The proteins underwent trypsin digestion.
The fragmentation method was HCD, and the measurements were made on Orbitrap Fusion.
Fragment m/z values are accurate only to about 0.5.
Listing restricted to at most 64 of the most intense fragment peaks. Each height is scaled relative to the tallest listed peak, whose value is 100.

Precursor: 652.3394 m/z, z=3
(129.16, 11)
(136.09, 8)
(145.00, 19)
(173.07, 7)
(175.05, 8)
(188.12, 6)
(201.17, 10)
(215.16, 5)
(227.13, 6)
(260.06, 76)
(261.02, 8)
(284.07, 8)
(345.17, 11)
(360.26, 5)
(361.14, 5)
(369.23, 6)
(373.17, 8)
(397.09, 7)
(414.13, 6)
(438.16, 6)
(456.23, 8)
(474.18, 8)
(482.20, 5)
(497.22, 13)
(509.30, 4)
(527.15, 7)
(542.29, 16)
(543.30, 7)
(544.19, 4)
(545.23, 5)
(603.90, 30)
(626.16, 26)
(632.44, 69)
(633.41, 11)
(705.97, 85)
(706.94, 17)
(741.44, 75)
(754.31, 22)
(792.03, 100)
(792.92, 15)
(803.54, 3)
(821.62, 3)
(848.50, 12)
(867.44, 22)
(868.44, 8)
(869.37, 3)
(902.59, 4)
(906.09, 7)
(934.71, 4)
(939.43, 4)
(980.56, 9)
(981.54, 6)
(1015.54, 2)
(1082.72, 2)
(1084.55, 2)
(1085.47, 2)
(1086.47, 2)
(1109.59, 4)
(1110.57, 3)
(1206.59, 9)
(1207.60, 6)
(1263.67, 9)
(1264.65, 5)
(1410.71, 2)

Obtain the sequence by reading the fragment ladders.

Precursor m/z 652.3394 at 3+ works out to 1953.996 Da neutral mass.

Stepping through the y ions from the C-terminus, beginning from water plus a proton (19.018):
y1 175.05: +156.03 = R
y3 360.26: +185.21 = possibly A + N, or G + K/Q (order not shown)
y4 497.22: +136.96 = H
y5 626.16: +128.94 = E
y6 754.31: +128.15 = K/Q
y7 867.44: +113.13 = L/I
y8 980.56: +113.12 = L/I
y9 1109.59: +129.03 = E
y10 1206.59: +97.00 = P
y11 1263.67: +57.08 = G
y12 1410.71: +147.04 = F
How far from the last y ion to MH+? 544.29 = unidentified residues

b series read N-terminus first; origin at a proton (1.007):
b2 145.00: +143.99 = possibly G + S (order not shown)
b3 260.06: +115.06 = D
b4 373.17: +113.11 = L/I
b5 474.18: +101.01 = T
b6 545.23: +71.05 = A

Reading, N- to C-terminus: [143.99]DLTAFGPELL(K/Q)EH[185.21]R (unresolved stretches are given as masses). Mass does not tell L from I, so L stands for either.

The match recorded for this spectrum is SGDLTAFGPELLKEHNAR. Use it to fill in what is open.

- SG: calculated 144.053, observed 143.99
- NA: calculated 185.080, observed 185.21
Its calculated mass is 1953.991 Da, and the precursor gives 1953.996.

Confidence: 99%
Ion assignments: b2 at 145.00, y1 at 175.05, b3 at 260.06, a4 at 345.17, y3 at 360.26, b4 at 373.17, b5-H2O at 456.23, b5 at 474.18, y4 at 497.22, b6 at 545.23, y10^2 at 603.90, y5 at 626.16, y11^2 at 632.44, y12^2 at 705.97, y13^2 at 741.44, y6 at 754.31, y14^2 at 792.03, y15^2 at 848.50, y7 at 867.44, y7+i at 868.44, y16^2 at 906.09, y17^2 at 934.71, y8 at 980.56, y8+i at 981.54, y9 at 1109.59, y9+i at 1110.57, y10 at 1206.59, y10+i at 1207.60, y11 at 1263.67, y11+i at 1264.65, y12 at 1410.71